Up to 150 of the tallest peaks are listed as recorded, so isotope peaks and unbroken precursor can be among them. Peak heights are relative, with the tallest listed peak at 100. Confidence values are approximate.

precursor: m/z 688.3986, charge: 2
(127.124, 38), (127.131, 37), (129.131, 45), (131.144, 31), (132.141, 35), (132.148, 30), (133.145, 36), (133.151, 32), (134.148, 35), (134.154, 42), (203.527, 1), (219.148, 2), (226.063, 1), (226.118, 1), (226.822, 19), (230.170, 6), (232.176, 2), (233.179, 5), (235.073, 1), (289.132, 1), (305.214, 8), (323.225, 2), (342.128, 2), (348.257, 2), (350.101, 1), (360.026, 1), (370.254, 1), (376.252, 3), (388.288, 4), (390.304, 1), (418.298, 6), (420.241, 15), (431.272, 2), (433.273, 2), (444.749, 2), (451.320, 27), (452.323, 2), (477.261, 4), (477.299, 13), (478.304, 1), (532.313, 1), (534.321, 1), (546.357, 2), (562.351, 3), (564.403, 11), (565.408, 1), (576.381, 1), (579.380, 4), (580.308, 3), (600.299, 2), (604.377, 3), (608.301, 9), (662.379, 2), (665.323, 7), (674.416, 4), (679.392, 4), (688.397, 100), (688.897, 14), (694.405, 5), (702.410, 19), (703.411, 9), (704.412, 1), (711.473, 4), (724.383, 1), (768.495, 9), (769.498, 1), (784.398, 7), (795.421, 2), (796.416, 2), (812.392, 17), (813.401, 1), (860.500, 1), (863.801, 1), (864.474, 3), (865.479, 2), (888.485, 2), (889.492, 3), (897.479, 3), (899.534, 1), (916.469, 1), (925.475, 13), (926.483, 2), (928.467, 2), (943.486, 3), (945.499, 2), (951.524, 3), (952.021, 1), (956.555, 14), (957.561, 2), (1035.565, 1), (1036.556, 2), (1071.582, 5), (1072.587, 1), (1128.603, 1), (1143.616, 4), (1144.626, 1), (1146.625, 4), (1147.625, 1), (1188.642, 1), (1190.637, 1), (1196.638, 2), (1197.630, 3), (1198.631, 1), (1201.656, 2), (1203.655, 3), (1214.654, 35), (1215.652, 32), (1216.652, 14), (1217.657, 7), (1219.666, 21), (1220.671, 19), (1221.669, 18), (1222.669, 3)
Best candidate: [TMTpro]-DGMGFLK[TMTpro] (very high, 99%)
PTMs: a TMTpro tag on the N-terminus and a TMTpro tag on K7
Chemical formula: C50[13C]14H104N10[15N]4O16S
Theoretical neutral mass: 1374.7827 Da
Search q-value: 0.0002
Protein: VWFA domain-containing protein (batB, Q6MJI4)
Species: Bdellovibrio bacteriovorus
Neutral mass: 1374.783 Da
Interpreted peaks: 127.124 (reporter); 127.131 (reporter); 129.131 (reporter); 131.144 (reporter); 132.141 (reporter); 132.148 (reporter); 133.145 (reporter); 133.151 (reporter); 134.148 (reporter); 134.154 (reporter); 305.214 (cleaved tag); 420.241 (b1); 451.320 (y1); 452.323 (y1 M+1); 477.261 (b2); 564.403 (y2); 565.408 (y2 M+1); 580.308 (a3); 608.301 (b3); 665.323 (b4); 679.392 (parent-H2O^2+); 688.397 (parent^2+); 688.897 (parent^2+ M+1); 711.473 (y3); 768.495 (y4); 769.498 (y4 M+1); 784.398 (a5); 812.392 (b5); 813.401 (b5 M+1); 897.479 (a6); 899.534 (y5); 925.475 (b6); 926.483 (b6 M+1); 956.555 (y6); 957.561 (y6 M+1)
Looks chimeric with: [TMTpro]-ATPQWFVSM[Oxidation]DQK[TMTpro], charge 3, m/z 688.04; its peaks: 477.299 (b2); 579.380 (y2); 694.405 (y3); 702.410 (b4); 888.485 (b5); 928.467 (y5)

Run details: Sampled organism(s): Bdellovibrio bacteriovorus HD100. Recorded for this sample: strain: HD100 and K-12 MG1655; material: cell pellet; genotype: wild type; medium: Ca/HEPES buffer. The peptides come from proteins digested with trypsin. Mass spectrometer used: Orbitrap Fusion Lumos.